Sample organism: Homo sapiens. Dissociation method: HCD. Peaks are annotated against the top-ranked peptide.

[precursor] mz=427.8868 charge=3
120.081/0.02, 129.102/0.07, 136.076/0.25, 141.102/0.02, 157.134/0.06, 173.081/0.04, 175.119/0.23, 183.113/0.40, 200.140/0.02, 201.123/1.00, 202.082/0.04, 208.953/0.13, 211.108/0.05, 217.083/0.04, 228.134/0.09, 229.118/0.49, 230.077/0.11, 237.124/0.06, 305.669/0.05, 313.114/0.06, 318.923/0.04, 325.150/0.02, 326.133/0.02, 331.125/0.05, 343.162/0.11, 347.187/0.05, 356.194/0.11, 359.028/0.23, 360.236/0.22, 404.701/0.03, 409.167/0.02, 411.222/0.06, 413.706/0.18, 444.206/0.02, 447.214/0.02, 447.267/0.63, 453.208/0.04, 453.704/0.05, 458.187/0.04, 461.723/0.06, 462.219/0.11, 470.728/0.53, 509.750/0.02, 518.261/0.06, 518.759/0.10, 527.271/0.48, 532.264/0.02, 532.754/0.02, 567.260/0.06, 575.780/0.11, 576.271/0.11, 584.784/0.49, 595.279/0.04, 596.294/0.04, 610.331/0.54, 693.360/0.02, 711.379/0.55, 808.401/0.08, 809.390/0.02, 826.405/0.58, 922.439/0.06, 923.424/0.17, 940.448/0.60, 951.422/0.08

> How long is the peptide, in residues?
Its length is 11 residues.

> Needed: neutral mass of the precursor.
Applying (m/z − 1.00728) × 3 yields 1280.639 Da.

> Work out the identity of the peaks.
y1 +R 175.119
y3 +GK 360.236
y4 +S 447.267
y5 +Y 610.331
y5²⁺ 305.669
y6 +T 711.379
y6²⁺ 356.194
y7 +D 826.405
y7²⁺ 413.706
y8 +N 940.448
y8²⁺ 470.728
y9²⁺ +L 527.271
y10²⁺ +D 584.784
b2 +LD 229.118
y6-H2O²⁺ 347.187
y7-H2O 808.401
y7-H2O²⁺ 404.701
y8-H2O 922.439
y8-NH3 923.424
y8-H2O²⁺ 461.723
y8-NH3²⁺ 462.219
y9-H2O²⁺ 518.261
y9-NH3²⁺ 518.759
y10-H2O²⁺ 575.780
y10-NH3²⁺ 576.271
b2-H2O 211.108
a2 201.123
LN-CO internal 200.140
ND-CO internal 202.082
DT internal 217.083
LN internal 228.134
ND internal 230.077
NDT-H2O internal 313.114
NDT internal 331.125
DLN internal 343.162
LNDT internal 444.206
DLND internal 458.187
imm Y 136.076

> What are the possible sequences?
LDLNDTYSGKR (very high, 99%)

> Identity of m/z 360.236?
m/z 360.236 is identified as y3, representing the last 3 residues (GKR), charge 1+.